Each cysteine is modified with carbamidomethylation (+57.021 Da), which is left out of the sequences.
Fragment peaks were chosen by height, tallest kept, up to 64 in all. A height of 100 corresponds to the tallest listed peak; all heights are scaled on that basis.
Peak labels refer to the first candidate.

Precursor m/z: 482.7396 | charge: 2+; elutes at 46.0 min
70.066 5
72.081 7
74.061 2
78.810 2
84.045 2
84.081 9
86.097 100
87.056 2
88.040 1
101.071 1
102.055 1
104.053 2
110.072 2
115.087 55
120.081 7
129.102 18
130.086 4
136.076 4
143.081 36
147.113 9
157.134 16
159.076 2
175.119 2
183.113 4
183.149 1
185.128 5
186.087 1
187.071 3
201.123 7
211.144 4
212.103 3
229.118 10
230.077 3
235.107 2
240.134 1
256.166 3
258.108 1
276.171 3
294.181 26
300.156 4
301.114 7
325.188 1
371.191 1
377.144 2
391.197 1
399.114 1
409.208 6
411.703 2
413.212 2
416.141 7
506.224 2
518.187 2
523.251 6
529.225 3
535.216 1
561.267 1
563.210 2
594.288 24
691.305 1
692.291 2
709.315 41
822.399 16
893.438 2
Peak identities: imm K-17 (84.081); imm L/I (86.097); imm N (87.056); imm D (88.040); a(2) (115.087); imm F (120.081); y(1)-18 (129.102); y(1)-17 (130.086); b(2) (143.081); y(1) (147.113); int(AL-28) (157.134); int(DA-28) (159.076); int(AL) (185.128); int(AN) (186.087); int(DA) (187.071); int(LD-28) (201.123); int(LD) (229.118); int(ND) (230.077); b(3) (256.166); y(2)-18 (276.171); y(2) (294.181); int(ALD) (300.156); int(DAN) (301.114); b(4) (371.191); int(NDF) (377.144); y(3)-18 (391.197); y(3) (409.208); y(7)^2 (411.703); int(DAND) (416.141); y(4)-17 (506.224); y(4) (523.251); y(5) (594.288); y(6)-18 (691.305); y(6)-17 (692.291); y(6) (709.315); y(7) (822.399); y(8) (893.438)
Peptide call: AALDANDFK [0.99]
Molecular formula: C42H65N11O15; Calculated mass: 963.4662 Da; Bonds covered: 8 of 8; Protein: MotA/TolQ/ExbB proton channel family protein (PBR_1102, D8E012); Position in protein: 109-117; Measured neutral mass: 963.465 Da

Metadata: Species sampled: Segatella baroniae B14. Sample conditions: strain: B14; material: cells; medium: M2-B. Proteolytic enzyme: trypsin. Recorded with HCD fragmentation (instrument: Q Exactive HF).